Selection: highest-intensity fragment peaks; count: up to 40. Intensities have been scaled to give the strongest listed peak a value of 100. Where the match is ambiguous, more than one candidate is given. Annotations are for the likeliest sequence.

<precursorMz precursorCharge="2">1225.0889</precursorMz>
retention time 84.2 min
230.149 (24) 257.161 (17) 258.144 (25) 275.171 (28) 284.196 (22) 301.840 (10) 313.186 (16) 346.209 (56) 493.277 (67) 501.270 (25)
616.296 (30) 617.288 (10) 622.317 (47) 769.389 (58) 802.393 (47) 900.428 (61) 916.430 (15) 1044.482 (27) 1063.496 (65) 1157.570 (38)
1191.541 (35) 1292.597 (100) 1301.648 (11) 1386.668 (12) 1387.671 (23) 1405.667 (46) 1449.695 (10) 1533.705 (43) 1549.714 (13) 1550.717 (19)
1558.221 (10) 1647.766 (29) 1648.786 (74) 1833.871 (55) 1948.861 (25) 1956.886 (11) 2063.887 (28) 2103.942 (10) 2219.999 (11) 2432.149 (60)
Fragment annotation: 230.149 b2, 257.161 y2-H2O, 258.144 y2-NH3, 275.171 y2, 346.209 y3, 493.277 y4, 501.270 b5, 616.296 b6, 622.317 y5, 769.389 y6, 802.393 b8, 900.428 y7, 916.430 b9, 1044.482 b10, 1063.496 y8, 1157.570 b11, 1191.541 y9, 1292.597 y10, 1386.668 b13, 1387.671 y11-H2O, 1405.667 y11, 1647.766 y13, 1833.871 y15, 1956.886 b17, 2103.942 b18, 2219.999 y19
Proposed sequence: TKGVDDSVNQLTQYMFEFAQK
P(correct): 0.99
Molecular formula: C108H165N27O36S
Intensity explained: 73%
Cleavages seen: 15 of 20

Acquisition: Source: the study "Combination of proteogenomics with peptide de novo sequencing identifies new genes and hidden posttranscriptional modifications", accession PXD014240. The sample material stems from Sordaria macrospora. Recorded for this sample: strain: R19027 (wild type); genotype: wild type; genome: PRJNA391581; material: mycelium; time: 7 days; medium: BMM liquid medium; method: trypsin digestion, pH 8. Digestion of the proteins employed trypsin.